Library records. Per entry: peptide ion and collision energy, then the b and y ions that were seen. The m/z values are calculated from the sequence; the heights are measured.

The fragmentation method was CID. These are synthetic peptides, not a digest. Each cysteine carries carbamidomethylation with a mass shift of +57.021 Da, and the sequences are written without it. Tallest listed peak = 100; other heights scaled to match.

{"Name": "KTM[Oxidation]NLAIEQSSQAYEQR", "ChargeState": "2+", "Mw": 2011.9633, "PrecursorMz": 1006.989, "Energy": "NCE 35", "peaks": [[303.178, 9, "y2"], [377.185, 2, "b3"], [432.220, 10, "y3"], [459.242, 1, "b8^2"], [491.228, 2, "b4"], [523.271, 4, "b9^2"], [566.787, 1, "b10^2"], [595.283, 23, "y4"], [604.312, 8, "b5"], [613.276, 1, "y10^2"], [666.321, 25, "y5"], [674.332, 1, "b12^2"], [675.349, 10, "b6"], [705.336, 1, "y12^2"], [788.433, 24, "b7"], [791.383, 1, "b14^2"], [794.379, 13, "y6"], [818.900, 4, "y14^2"], [855.904, 2, "b15^2"], [881.411, 30, "y7"], [892.418, 2, "y15^2"], [917.476, 20, "b8"], [942.941, 10, "y16^2"], [968.443, 50, "y8"], [1045.535, 12, "b9"], [1096.502, 47, "y9"], [1132.567, 6, "b10"], [1219.599, 4, "b11"], [1225.544, 100, "y10"], [1338.628, 66, "y11"], [1347.657, 7, "b12"], [1409.666, 61, "y12"], [1418.694, 7, "b13"], [1522.750, 11, "y13"], [1581.758, 7, "b14"], [1636.792, 9, "y14"], [1710.800, 11, "b15"], [1783.828, 2, "y15"], [1838.859, 5, "b16"], [1884.876, 2, "y16"]]}

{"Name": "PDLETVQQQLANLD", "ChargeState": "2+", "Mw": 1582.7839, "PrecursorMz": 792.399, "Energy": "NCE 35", "peaks": [[247.129, 3, "y2"], [326.171, 3, "b3"], [361.172, 7, "y3"], [432.209, 8, "y4"], [455.214, 15, "b4"], [545.293, 12, "y5"], [556.261, 12, "b5"], [655.330, 78, "b6"], [673.352, 21, "y6"], [783.388, 36, "b7"], [801.410, 8, "y7"], [911.447, 23, "b8"], [929.469, 100, "y8"], [1028.537, 16, "y9"], [1039.505, 20, "b9"], [1129.585, 18, "y10"], [1152.589, 22, "b10"], [1223.627, 25, "b11"], [1258.627, 2, "y11"], [1337.670, 14, "b12"], [1450.754, 1, "b13"], [1486.738, 1, "y13"]]}

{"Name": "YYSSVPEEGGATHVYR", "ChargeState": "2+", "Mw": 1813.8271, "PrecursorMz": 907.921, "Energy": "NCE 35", "peaks": [[327.134, 2, "b2"], [338.182, 2, "y2"], [414.166, 2, "b3"], [430.722, 1, "y8^2"], [437.251, 3, "y3"], [495.244, 3, "y9^2"], [501.198, 1, "b4"], [559.765, 1, "y10^2"], [574.310, 3, "y4"], [600.266, 5, "b5"], [657.826, 3, "y12^2"], [675.357, 3, "y5"], [689.799, 1, "b13^2"], [697.319, 1, "b6"], [701.341, 2, "y13^2"], [739.333, 1, "b14^2"], [746.394, 1, "y6"], [803.416, 2, "y7"], [826.389, 1, "y15^2"], [860.437, 9, "y8"], [955.404, 1, "b8"], [989.480, 5, "y9"], [1012.426, 1, "b9"], [1069.447, 1, "b10"], [1118.522, 2, "y10"], [1140.484, 1, "b11"], [1215.575, 100, "y11"], [1241.532, 1, "b12"], [1314.644, 2, "y12"], [1378.591, 1, "b13"], [1401.676, 1, "y13"], [1477.659, 2, "b14"], [1488.708, 2, "y14"], [1640.723, 1, "b15"], [1651.771, 1, "y15"]]}

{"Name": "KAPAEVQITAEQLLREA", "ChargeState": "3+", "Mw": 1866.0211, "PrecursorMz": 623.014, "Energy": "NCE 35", "peaks": [[188.103, 1, "y3^2"], [200.139, 1, "b2"], [219.098, 3, "y2"], [249.140, 1, "b5^2"], [297.192, 1, "b3"], [301.187, 1, "y5^2"], [362.703, 1, "b7^2"], [365.216, 1, "y6^2"], [368.229, 1, "b4"], [375.199, 13, "y3"], [419.245, 2, "b8^2"], [429.738, 1, "y7^2"], [465.256, 1, "y8^2"], [469.769, 3, "b9^2"], [488.283, 8, "y4"], [497.272, 1, "b5"], [505.287, 2, "b10^2"], [515.780, 1, "y9^2"], [569.809, 4, "b11^2"], [596.340, 1, "b6"], [601.367, 3, "y5"], [633.838, 3, "b12^2"], [685.886, 1, "y12^2"], [690.380, 10, "b13^2"], [724.399, 1, "b7"], [729.425, 2, "y6"], [746.922, 27, "b14^2"], [750.407, 1, "y13^2"], [824.973, 100, "b15^2"], [834.452, 1, "y15^2"], [837.483, 1, "b8"], [858.468, 2, "y7"], [869.970, 1, "y16^2"], [889.494, 29, "b16^2"], [929.505, 1, "y8"], [938.531, 1, "b9"], [1009.568, 1, "b10"], [1030.553, 1, "y9"], [1138.610, 1, "b11"], [1143.637, 1, "y10"], [1266.669, 1, "b12"], [1370.764, 1, "y12"], [1379.753, 1, "b13"], [1492.837, 1, "b14"]]}

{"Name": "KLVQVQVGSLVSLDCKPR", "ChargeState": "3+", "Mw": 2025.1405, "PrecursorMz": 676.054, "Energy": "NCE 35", "peaks": [[200.637, 1, "y3^2"], [235.160, 1, "b4^2"], [242.186, 2, "b2"], [272.172, 18, "y2"], [280.652, 23, "y4^2"], [338.166, 4, "y5^2"], [341.255, 7, "b3"], [394.708, 4, "y6^2"], [398.258, 2, "b7^2"], [400.267, 5, "y3"], [438.224, 20, "y7^2"], [469.313, 5, "b4"], [470.285, 5, "b9^2"], [487.758, 14, "y8^2"], [526.827, 5, "b10^2"], [544.300, 7, "y9^2"], [560.297, 46, "y4"], [568.382, 12, "b5"], [576.361, 4, "b11^2"], [587.816, 4, "y10^2"], [616.327, 15, "y11^2"], [619.877, 8, "b12^2"], [665.861, 5, "y12^2"], [676.419, 1, "b13^2"], [696.440, 8, "b6"], [729.890, 19, "y13^2"], [779.424, 29, "y14^2"], [788.408, 24, "y6"], [795.509, 10, "b7"], [813.948, 3, "b15^2"], [843.454, 41, "y15^2"], [852.530, 5, "b8"], [875.440, 88, "y7"], [892.988, 100, "y16^2"], [926.522, 1, "b17^2"], [939.562, 17, "b9"], [949.530, 79, "y17^2"], [974.509, 24, "y8"], [1052.646, 23, "b10"], [1087.593, 4, "y9"], [1151.715, 9, "b11"], [1174.625, 2, "y10"], [1231.646, 8, "y11"], [1238.747, 2, "b12"], [1330.715, 2, "y12"], [1351.831, 1, "b13"], [1458.773, 1, "y13"], [1466.858, 7, "b14"], [1557.842, 1, "y14"], [1626.888, 1, "b15"]]}

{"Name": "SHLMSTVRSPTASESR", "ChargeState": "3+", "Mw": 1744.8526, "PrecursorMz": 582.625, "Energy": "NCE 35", "peaks": [[175.119, 1, "y1"], [196.100, 1, "y3^2"], [225.098, 13, "b2"], [235.115, 1, "b4^2"], [262.151, 4, "y2"], [275.135, 1, "y5^2"], [278.631, 1, "b5^2"], [325.659, 1, "y6^2"], [338.182, 10, "b3"], [374.185, 1, "y7^2"], [378.689, 1, "b7^2"], [391.194, 1, "y3"], [456.740, 2, "b8^2"], [469.223, 2, "b4"], [478.226, 1, "y4"], [495.752, 2, "y9^2"], [500.256, 1, "b9^2"], [545.286, 2, "y10^2"], [548.782, 1, "b10^2"], [549.263, 1, "y5"], [556.255, 1, "b5"], [595.810, 3, "y11^2"], [599.306, 1, "b11^2"], [634.824, 1, "b12^2"], [639.326, 16, "y12^2"], [650.310, 1, "y6"], [657.302, 1, "b6"], [678.340, 1, "b13^2"], [704.846, 28, "y13^2"], [742.862, 7, "b14^2"], [747.363, 2, "y7"], [756.371, 1, "b7"], [761.388, 100, "y14^2"], [786.378, 1, "b15^2"], [829.918, 1, "y15^2"], [834.395, 1, "y8"], [912.472, 1, "b8"], [990.496, 1, "y9"], [999.504, 1, "b9"], [1190.612, 1, "y11"], [1197.604, 1, "b11"], [1268.642, 1, "b12"]]}

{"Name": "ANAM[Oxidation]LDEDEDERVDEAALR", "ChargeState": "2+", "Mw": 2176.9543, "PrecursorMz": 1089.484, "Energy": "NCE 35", "peaks": [[359.240, 2, "y3"], [404.160, 2, "b4"], [430.277, 26, "y4"], [517.244, 2, "b5"], [529.783, 30, "y9^2"], [559.320, 98, "y5"], [587.297, 4, "y10^2"], [632.271, 5, "b6"], [651.818, 40, "y11^2"], [674.347, 10, "y6"], [703.280, 1, "b12^2"], [709.331, 11, "y12^2"], [761.313, 3, "b7"], [773.853, 100, "y13^2"], [810.328, 1, "b14^2"], [831.366, 9, "y14^2"], [874.849, 1, "b15^2"], [876.340, 8, "b8"], [887.908, 9, "y15^2"], [910.368, 2, "b16^2"], [929.516, 25, "y8"], [945.887, 1, "b17^2"], [961.426, 3, "y16^2"], [996.944, 6, "y17^2"], [1005.383, 4, "b9"], [1120.410, 13, "b10"], [1173.586, 12, "y10"], [1249.453, 3, "b11"], [1302.628, 39, "y11"], [1405.554, 3, "b12"], [1417.655, 7, "y12"], [1504.622, 3, "b13"], [1546.698, 9, "y13"], [1619.649, 52, "b14"], [1661.725, 1, "y14"], [1748.692, 11, "b15"], [1774.809, 1, "y15"], [1819.729, 1, "b16"], [1890.766, 1, "b17"], [1921.844, 1, "y16"]]}

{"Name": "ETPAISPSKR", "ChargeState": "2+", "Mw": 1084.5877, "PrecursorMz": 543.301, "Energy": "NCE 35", "peaks": [[175.119, 1, "y1"], [231.098, 1, "b2"], [287.669, 1, "y5^2"], [303.214, 1, "y2"], [328.150, 1, "b3"], [344.211, 1, "y6^2"], [379.730, 1, "y7^2"], [390.246, 1, "y3"], [399.187, 1, "b4"], [428.256, 100, "y8^2"], [456.245, 1, "b9^2"], [478.780, 10, "y9^2"], [487.299, 6, "y4"], [512.271, 6, "b5"], [574.331, 19, "y5"], [599.304, 1, "b6"], [687.415, 6, "y6"], [696.356, 1, "b7"], [758.452, 2, "y7"], [783.388, 1, "b8"], [855.505, 7, "y8"], [911.483, 1, "b9"], [956.552, 1, "y9"]]}

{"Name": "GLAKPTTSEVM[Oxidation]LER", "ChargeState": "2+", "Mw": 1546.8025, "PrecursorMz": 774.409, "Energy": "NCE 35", "peaks": [[242.150, 1, "b3"], [304.162, 1, "y2"], [335.200, 1, "b7^2"], [370.245, 2, "b4"], [417.246, 1, "y3"], [440.216, 1, "y7^2"], [443.237, 1, "b9^2"], [467.298, 1, "b5"], [490.740, 1, "y8^2"], [541.263, 1, "y9^2"], [564.281, 1, "y4"], [566.289, 1, "b11^2"], [568.345, 1, "b6"], [589.790, 4, "y10^2"], [622.831, 1, "b12^2"], [653.837, 9, "y11^2"], [663.349, 3, "y5"], [669.393, 2, "b7"], [687.353, 1, "b13^2"], [689.356, 7, "y12^2"], [745.898, 3, "y13^2"], [756.425, 16, "b8"], [792.392, 2, "y6"], [879.424, 4, "y7"], [885.468, 2, "b9"], [980.472, 3, "y8"], [984.536, 1, "b10"], [1081.519, 3, "y9"], [1131.571, 1, "b11"], [1178.572, 100, "y10"], [1244.656, 1, "b12"], [1306.667, 1, "y11"], [1373.698, 2, "b13"], [1377.704, 1, "y12"]]}

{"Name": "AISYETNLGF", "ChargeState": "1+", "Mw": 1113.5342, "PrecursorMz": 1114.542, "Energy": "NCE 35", "peaks": [[336.192, 1, "y3"], [435.224, 1, "b4"], [450.235, 1, "y4"], [551.282, 6, "y5"], [564.266, 3, "b5"], [665.314, 5, "b6"], [680.325, 4, "y6"], [779.357, 17, "b7"], [843.388, 6, "y7"], [892.441, 100, "b8"], [930.420, 9, "y8"], [949.463, 25, "b9"], [1043.504, 1, "y9"]]}

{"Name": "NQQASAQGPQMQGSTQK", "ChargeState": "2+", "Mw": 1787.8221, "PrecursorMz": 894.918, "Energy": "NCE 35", "peaks": [[275.171, 1, "y2"], [371.167, 6, "b3"], [376.219, 4, "y3"], [442.204, 11, "b4"], [454.219, 1, "y8^2"], [463.251, 3, "y4"], [520.273, 23, "y5"], [529.237, 5, "b5"], [531.256, 1, "y10^2"], [595.285, 1, "y11^2"], [600.274, 8, "b6"], [648.331, 12, "y6"], [674.320, 1, "y13^2"], [728.332, 19, "b7"], [773.868, 20, "y15^2"], [779.372, 11, "y7"], [785.354, 10, "b8"], [837.897, 6, "y16^2"], [882.406, 1, "b9"], [907.430, 1, "y8"], [1004.483, 31, "y9"], [1010.465, 4, "b10"], [1061.504, 100, "y10"], [1141.505, 8, "b11"], [1189.563, 29, "y11"], [1260.600, 25, "y12"], [1269.564, 13, "b12"], [1326.586, 3, "b13"], [1347.632, 34, "y13"], [1413.618, 4, "b14"], [1418.669, 20, "y14"], [1514.665, 2, "b15"], [1546.728, 5, "y15"], [1642.724, 5, "b16"]]}

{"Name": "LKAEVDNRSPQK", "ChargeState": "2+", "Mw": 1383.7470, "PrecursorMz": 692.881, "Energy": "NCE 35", "peaks": [[242.186, 12, "b2"], [275.171, 9, "y2"], [313.223, 11, "b3"], [365.204, 2, "y6^2"], [372.224, 16, "y3"], [442.266, 11, "b4"], [459.256, 14, "y4"], [472.251, 4, "y8^2"], [507.272, 6, "b9^2"], [536.773, 24, "y9^2"], [541.334, 28, "b5"], [555.799, 5, "b10^2"], [572.291, 65, "y10^2"], [615.357, 20, "y5"], [619.828, 100, "b11^2"], [636.339, 27, "y11^2"], [656.361, 76, "b6"], [729.400, 89, "y6"], [770.404, 5, "b7"], [844.427, 38, "y7"], [926.505, 35, "b8"], [943.496, 23, "y8"], [1013.537, 15, "b9"], [1072.538, 22, "y9"], [1110.590, 30, "b10"], [1143.575, 49, "y10"], [1238.649, 16, "b11"]]}

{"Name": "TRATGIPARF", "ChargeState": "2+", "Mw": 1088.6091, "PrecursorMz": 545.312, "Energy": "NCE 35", "peaks": [[166.086, 3, "y1"], [244.135, 1, "b5^2"], [258.156, 19, "b2"], [300.677, 1, "b6^2"], [302.184, 1, "y5^2"], [322.187, 4, "y2"], [329.193, 4, "b3"], [349.203, 3, "b7^2"], [381.219, 1, "y7^2"], [393.224, 3, "y3"], [416.737, 1, "y8^2"], [430.241, 5, "b4"], [462.772, 100, "b9^2"], [487.262, 11, "b5"], [490.277, 67, "y4"], [494.788, 7, "y9^2"], [600.346, 93, "b6"], [603.361, 7, "y5"], [660.383, 26, "y6"], [697.399, 1, "b7"], [761.430, 30, "y7"], [768.436, 26, "b8"], [832.468, 74, "y8"], [924.537, 1, "b9"]]}